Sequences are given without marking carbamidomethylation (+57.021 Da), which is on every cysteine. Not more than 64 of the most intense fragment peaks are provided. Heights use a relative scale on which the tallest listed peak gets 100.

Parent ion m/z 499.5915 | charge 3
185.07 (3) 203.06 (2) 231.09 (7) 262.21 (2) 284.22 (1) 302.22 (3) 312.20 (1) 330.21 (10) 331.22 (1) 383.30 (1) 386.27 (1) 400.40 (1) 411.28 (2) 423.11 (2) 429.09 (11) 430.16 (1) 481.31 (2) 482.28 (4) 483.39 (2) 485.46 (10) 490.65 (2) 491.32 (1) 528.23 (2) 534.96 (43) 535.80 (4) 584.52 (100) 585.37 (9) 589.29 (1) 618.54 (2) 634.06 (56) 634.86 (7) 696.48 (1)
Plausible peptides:
  DDVVVIGFFKDDK	near certain
Bonds covered: 4 of 12 | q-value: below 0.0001 | Neutral mass: 1495.753 Da | Order not fixed by the main ion series: I6-K13
Matched peaks: a2 (203.06); b2 (231.09); a3 (302.22); b3 (330.21); b4-H2O (411.28); b4 or y7++ (429.09); y8++ (485.46); y9++ (534.96); y10++ (584.52); y11++ (634.06)

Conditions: Organism(s): Magallana gigas. Sample details: material: gill mitochondria; extract: phosphoprotein-enriched mitochondrial proteins. Protease used: trypsin. Fragment m/z values are accurate only to about 0.5.